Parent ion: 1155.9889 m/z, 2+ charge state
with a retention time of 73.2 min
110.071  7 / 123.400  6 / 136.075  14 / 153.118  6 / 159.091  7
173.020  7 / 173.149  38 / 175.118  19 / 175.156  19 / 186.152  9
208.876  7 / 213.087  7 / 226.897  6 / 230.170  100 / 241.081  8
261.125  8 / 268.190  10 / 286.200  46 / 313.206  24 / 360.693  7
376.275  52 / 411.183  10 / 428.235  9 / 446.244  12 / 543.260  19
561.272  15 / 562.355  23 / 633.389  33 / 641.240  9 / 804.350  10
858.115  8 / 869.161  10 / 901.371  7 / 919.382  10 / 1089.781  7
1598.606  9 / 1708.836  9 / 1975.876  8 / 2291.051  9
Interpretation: [TMT6plex]-T[Phospho]DDENDEEEYEAWK[TMT6plex]
Match confidence: fair
Other contenders: [TMT6plex]-TDDENDEEEY[Phospho]EAWK[TMT6plex] (speculative)
The site of the modification is ambiguous.
Taxon: Homo sapiens; Measured neutral mass: 2309.963 Da
Interpreted peaks for the first candidate: 376.275 y1+, 562.355 y2+, 633.389 y3+, 411.183 b1+, 641.240 b3+, 428.235 b2-H3PO4+, 543.260 b3-H3PO4+, 901.371 b6-H3PO4+, 136.075 imm(Y), 159.091 imm(W), 230.170 tag ion

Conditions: The sample is from Homo sapiens. Sample details: material: biliary tract cancer cells; strain: KKU-100; time: 15 min; extract: Fe(III)-IMAC phosphopeptide enrichment. enzyme=trypsin. Run on Q Exactive.